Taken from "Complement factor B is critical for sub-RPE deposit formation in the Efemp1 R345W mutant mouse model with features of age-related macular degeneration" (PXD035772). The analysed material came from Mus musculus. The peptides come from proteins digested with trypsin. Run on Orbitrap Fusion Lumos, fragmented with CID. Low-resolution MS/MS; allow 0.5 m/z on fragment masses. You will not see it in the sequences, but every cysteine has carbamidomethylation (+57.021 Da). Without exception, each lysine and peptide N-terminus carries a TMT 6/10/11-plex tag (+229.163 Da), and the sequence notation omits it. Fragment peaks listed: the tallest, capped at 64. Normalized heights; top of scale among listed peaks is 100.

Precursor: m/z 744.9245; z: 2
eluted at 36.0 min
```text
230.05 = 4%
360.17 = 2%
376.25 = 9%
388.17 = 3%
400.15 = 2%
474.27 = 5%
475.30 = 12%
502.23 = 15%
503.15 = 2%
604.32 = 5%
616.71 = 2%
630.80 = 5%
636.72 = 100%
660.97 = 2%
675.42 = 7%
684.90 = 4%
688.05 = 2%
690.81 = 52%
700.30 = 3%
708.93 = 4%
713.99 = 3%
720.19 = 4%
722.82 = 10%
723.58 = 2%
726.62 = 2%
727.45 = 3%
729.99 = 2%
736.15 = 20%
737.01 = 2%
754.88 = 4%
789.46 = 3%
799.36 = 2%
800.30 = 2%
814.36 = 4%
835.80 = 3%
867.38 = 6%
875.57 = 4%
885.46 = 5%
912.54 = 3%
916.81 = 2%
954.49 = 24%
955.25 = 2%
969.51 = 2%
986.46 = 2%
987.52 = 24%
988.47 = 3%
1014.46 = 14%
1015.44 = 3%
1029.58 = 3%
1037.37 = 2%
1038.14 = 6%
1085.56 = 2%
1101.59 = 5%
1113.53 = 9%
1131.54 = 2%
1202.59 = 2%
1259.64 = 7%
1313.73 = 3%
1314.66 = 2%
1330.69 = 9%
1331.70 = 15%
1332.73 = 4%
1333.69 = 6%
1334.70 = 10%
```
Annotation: 376.25 y1 | 475.30 y2 | 604.32 y3 | 675.42 y4 | 789.46 y5 | 987.52 y7 | 1101.59 y8 | 1202.59 y9 | 388.17 b2 | 502.23 b3 | 700.30 b5 | 814.36 b6 | 885.46 b7 | 1014.46 b8 | 1113.53 b9 | 969.51 y7-H2O | 867.38 b7-H2O | 360.17 a2 | 474.27 a3 | 986.46 a8 | 1085.56 a9 | 736.15 precursor-H2O++ | 503.15 b3 isotope | 988.47 y7 isotope | 1015.44 b8 isotope
Suggested sequence: GTNPTNAEVK, 99%
Modifications: only the fixed ones
Share of listed intensity explained: 34%
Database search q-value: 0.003
Protein match: Myosin light chain 1/3, skeletal muscle isoform (Myl1, P05977)
Location: 77-86
Species: Mus musculus
Termini: one end was not made by the enzyme
Order not shown by the fragments: P4-T5